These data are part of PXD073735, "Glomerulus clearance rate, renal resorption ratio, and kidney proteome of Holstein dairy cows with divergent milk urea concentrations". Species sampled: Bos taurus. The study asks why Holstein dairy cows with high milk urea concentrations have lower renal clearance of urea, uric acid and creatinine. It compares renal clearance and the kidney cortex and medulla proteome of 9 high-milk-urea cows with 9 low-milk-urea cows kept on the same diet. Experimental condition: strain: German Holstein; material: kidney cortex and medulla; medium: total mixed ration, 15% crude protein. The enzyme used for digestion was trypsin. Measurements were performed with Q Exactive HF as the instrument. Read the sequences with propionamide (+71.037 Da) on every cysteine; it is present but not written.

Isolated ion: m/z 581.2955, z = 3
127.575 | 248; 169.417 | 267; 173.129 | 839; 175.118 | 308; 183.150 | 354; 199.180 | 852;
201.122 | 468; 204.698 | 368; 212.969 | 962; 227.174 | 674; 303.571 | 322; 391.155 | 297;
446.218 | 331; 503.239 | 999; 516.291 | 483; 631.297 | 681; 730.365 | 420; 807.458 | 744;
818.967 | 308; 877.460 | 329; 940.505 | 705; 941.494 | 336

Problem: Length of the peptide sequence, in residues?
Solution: A total of 15 residues.

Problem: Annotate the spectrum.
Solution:
175.12  y1
446.22  y3
503.24  y4
631.30  y5
730.37  y6
940.51  y8
201.12  b2
173.13  a2

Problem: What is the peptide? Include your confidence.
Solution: TVEACNLPIVQGPCR
Probability correct: 99%

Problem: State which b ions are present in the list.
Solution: b2.

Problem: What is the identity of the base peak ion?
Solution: The peak at m/z 503.239 is assigned to y4, which represents the last 4 residues (GPCR), charge 1+.

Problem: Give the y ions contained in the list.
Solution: y1, y3, y4, y5, y6 and y8.